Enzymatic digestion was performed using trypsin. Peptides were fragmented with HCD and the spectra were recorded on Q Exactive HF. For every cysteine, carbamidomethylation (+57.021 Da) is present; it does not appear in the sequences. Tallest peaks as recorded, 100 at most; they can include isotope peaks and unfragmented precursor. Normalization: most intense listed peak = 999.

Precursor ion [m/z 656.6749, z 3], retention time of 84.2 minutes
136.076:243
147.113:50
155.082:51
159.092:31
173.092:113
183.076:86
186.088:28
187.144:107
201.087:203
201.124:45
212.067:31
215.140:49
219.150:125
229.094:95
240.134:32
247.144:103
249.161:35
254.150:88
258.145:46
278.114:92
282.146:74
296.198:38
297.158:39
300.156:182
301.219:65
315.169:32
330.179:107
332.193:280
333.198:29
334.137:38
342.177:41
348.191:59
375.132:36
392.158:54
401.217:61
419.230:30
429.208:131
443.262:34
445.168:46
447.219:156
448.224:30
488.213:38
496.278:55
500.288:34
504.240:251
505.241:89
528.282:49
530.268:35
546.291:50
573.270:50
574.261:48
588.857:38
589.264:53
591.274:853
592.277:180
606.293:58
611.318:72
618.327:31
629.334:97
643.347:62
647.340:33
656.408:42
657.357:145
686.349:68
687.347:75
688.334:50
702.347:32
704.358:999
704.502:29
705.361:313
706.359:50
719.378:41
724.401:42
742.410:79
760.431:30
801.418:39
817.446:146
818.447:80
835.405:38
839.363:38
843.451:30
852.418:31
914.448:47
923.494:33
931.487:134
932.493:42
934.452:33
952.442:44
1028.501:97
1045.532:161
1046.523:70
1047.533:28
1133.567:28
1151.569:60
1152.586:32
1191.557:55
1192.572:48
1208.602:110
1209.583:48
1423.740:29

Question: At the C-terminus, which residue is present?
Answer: Lysine [K].

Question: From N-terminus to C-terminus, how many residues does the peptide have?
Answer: It has 18 residues.

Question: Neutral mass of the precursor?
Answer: It is 1967.003 Da, since (m/z − 1.00728) × 3 gives that value.

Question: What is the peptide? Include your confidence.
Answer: EAVFVTLYNNLLSGDGQK (99%)

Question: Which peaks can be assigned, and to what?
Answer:
y1 +K 147.113
y3 +GQ 332.193
y5 +GD 504.240
y6 +S 591.274
y7 +L 704.358
y8 +L 817.446
y9 +N 931.487
y10 +N 1045.532
y11 +Y 1208.602
b2 +EA 201.087
b3 +V 300.156
b4 +F 447.219
b5 +V 546.291
b6 +T 647.340
b7 +L 760.431
b8 +Y 923.494
b10 +NN 1151.569
y2-NH3 258.145
y3-NH3 315.169
y6-H2O 573.270
y7-H2O 686.349
y9-NH3 914.448
y10-NH3 1028.501
y11-NH3 1191.557
b2-H2O 183.076
b3-H2O 282.146
b4-H2O 429.208
b5-H2O 528.282
b6-H2O 629.334
b7-H2O 742.410
b10-H2O 1133.567
a2 173.092
a4 419.230
internal-GQ 186.088
internal-TL-CO 187.144
internal-VT 201.124
internal-TL 215.140
internal-VF-CO 219.150
internal-NN 229.094
internal-VF 247.144
internal-YN 278.114
internal-FVT-H2O 330.179
internal-NNL 342.177
internal-FVT 348.191
internal-YNN 392.158
internal-LYNN 505.241
imm Y 136.076
y3 isotope 333.198
b4 isotope 448.224
y6 isotope 592.277
y7 isotope 705.361
y7 2nd isotope 706.359
y8 isotope 818.447
y9 isotope 932.493

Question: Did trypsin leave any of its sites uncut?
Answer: No.

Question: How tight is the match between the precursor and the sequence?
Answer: Calculated m/z 656.6739 implies an error of +1.5 ppm.

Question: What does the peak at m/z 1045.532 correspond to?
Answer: Ion: y10. m/z: 1045.532. Corresponds to the last 10 residues (NNLLSGDGQK), charge 1+.